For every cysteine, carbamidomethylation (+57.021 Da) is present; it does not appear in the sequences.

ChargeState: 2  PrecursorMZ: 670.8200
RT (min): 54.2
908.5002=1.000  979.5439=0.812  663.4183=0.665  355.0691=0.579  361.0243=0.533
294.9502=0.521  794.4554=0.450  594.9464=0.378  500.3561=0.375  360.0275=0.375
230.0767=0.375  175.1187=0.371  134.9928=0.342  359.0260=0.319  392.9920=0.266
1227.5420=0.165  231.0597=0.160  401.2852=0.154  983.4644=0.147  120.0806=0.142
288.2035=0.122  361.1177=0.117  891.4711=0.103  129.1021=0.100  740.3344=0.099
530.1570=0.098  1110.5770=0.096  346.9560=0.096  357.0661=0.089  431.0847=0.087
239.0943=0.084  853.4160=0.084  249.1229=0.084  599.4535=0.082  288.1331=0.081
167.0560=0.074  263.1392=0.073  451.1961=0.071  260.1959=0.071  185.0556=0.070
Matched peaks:
908.5002 y7
979.5439 y8
663.4183 y5
794.4554 y6
500.3561 y4
175.1187 y1
231.0597 b2
401.2852 y3
288.2035 y2
891.4711 y7-17
530.1570 b5-17
1110.5770 y9
263.1392 internal YV
Likeliest peptide: N(deam)DMANMYVLLR
ID confidence: 0.95
Lower-ranked matches: none
Modifications: deamidation on N1 | Elemental formula: C57H93N15O18S2 | Precursor error: -0.7 ppm | Matched intensity: 45% | Protein: Cullin-2 (CUL2, Q13617) | Residues: 292-302 | Taxon: Homo sapiens | Order taken from the database: N1-D2

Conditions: Biological source: Homo sapiens. Cleavage enzyme: trypsin. MS/MS fragmentation: HCD.